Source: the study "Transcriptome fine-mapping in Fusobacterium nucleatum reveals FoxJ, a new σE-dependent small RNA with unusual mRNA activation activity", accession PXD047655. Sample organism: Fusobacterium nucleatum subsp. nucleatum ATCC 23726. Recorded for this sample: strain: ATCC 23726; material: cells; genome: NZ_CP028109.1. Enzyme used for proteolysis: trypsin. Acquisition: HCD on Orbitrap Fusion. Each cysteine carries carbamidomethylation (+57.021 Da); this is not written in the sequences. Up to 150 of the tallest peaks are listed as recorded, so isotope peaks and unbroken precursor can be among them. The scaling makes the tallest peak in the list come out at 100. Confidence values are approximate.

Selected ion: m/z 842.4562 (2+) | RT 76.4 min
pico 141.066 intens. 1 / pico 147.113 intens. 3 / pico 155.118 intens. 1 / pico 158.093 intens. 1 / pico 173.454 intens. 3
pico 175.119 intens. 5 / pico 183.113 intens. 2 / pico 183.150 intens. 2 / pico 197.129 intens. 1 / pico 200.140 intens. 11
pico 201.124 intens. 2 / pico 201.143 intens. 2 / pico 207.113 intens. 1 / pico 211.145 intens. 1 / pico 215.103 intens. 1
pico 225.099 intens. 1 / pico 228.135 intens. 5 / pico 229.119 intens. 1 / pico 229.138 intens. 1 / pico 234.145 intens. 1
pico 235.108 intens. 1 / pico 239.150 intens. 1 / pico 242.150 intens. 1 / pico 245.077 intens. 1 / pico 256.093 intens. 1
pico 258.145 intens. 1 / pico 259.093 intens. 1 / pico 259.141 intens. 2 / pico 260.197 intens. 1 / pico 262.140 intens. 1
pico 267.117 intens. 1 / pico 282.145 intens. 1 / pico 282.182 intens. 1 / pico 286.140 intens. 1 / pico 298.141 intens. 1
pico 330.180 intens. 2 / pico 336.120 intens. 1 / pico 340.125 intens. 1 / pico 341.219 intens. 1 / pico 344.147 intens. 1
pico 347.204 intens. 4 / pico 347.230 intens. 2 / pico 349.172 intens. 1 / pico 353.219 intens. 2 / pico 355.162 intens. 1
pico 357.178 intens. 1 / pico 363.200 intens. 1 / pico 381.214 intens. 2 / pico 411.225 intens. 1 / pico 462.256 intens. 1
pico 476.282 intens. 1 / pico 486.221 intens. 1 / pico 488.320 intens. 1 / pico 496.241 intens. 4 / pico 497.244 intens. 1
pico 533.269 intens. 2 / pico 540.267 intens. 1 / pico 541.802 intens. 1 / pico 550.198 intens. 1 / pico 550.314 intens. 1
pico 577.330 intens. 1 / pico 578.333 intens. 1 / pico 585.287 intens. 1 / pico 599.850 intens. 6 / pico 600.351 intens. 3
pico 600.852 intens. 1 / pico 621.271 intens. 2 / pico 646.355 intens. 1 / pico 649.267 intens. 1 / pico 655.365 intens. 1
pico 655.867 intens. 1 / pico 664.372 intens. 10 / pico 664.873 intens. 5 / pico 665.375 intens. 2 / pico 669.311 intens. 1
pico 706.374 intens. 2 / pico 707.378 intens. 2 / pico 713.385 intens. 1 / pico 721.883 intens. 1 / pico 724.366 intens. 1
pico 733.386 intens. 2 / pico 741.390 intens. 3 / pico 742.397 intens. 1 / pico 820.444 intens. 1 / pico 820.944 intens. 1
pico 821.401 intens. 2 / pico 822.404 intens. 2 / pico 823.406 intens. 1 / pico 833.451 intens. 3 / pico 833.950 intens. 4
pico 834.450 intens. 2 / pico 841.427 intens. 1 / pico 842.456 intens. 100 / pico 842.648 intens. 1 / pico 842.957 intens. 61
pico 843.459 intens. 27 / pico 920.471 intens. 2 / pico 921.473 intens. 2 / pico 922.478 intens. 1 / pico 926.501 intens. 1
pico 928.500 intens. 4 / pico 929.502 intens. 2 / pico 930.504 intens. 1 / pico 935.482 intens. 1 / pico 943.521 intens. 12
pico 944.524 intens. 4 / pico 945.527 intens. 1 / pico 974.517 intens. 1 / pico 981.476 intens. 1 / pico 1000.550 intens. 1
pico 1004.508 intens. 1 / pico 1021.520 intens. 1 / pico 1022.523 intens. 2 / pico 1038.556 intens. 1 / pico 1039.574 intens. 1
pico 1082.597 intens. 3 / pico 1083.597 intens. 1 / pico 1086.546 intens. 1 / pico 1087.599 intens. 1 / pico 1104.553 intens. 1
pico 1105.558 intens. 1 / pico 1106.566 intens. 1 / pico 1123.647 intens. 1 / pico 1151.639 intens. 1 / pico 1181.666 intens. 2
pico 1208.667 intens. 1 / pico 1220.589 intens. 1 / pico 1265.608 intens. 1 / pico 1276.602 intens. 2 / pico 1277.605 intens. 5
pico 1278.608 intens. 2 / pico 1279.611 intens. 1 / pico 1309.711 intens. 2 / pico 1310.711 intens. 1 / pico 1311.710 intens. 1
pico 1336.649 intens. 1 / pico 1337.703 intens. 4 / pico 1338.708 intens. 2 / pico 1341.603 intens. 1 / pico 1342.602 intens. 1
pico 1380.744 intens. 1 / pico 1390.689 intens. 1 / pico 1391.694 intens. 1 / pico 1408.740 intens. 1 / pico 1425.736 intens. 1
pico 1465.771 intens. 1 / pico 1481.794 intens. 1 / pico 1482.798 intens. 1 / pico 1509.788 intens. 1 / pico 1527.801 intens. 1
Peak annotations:
| m/z | ion |
|---|---|
| 158.09 | y1-NH3 |
| 175.12 | y1 |
| 183.11 | int LS-H2O |
| 183.15 | int PL-CO |
| 201.12 | int LS |
| 211.15 | int PL |
| 229.12 | int LD |
| 242.15 | b3 |
| 245.08 | int DE |
| 258.15 | int SIG |
| 259.14 | y2-NH3 |
| 286.14 | int GLD |
| 330.18 | y3-NH3 |
| 344.15 | int DEV |
| 347.20 | y3 |
| 357.18 | b4 |
| 486.22 | b5 |
| 533.27 | y5 |
| 541.80 | y10-NH3 2+ |
| 550.31 | y10 2+ |
| 585.29 | b6 |
| 599.85 | y11 2+ |
| 600.35 | y11 2+ isotope |
| 600.85 | y11 2+ 2nd isotope |
| 646.36 | y6 |
| 655.37 | y12-H2O 2+ |
| 655.87 | y12-H2O 2+ isotope |
| 664.37 | y12 2+ |
| 664.87 | y12 2+ isotope |
| 665.38 | y12 2+ 2nd isotope |
| 721.88 | y13 2+ |
| 724.37 | b7-NH3 |
| 733.39 | y7 |
| 741.39 | b7 |
| 742.40 | b7 isotope |
| 833.45 | precursor-H2O 2+ |
| 833.95 | precursor-NH3 2+ |
| 834.45 | precursor-NH3 2+ isotope |
| 842.46 | precursor 2+ |
| 842.96 | precursor 2+ isotope |
| 843.46 | precursor 2+ 2nd isotope |
| 926.50 | y9-NH3 |
| 943.52 | y9 |
| 944.52 | y9 isotope |
| 945.53 | y9 2nd isotope |
| 1038.56 | b10 |
| 1082.60 | y10-NH3 |
| 1083.60 | y10-NH3 isotope |
| 1123.65 | a11 |
| 1151.64 | b11 |
| 1181.67 | y11-NH3 |
| 1208.67 | b12 |
| 1309.71 | a13 |
| 1310.71 | a13 isotope |
| 1311.71 | a13 2nd isotope |
| 1337.70 | b13 |
| 1338.71 | b13 isotope |
| 1380.74 | a14 |
| 1408.74 | b14 |
| 1425.74 | y13-NH3 |
| 1481.79 | a15 |
| 1482.80 | a15 isotope |
| 1509.79 | b15 |
Suggested sequence: AGLDEVRPLSIGEATR
Probability: 0.99
Other candidates: none close
Elemental formula: C71H122N22O25
Mass error: +1.6 ppm
Matched intensity: 72%
Backbone bonds with an ion: 12 of 15
Source protein: tRNA uridine 5-carboxymethylaminomethyl modification enzyme MnmG 1 (mnmG1, Q8RHA1)
Neutral mass: 1682.898 Da
Order not fixed by the main ion series: A1-L3, P8-L9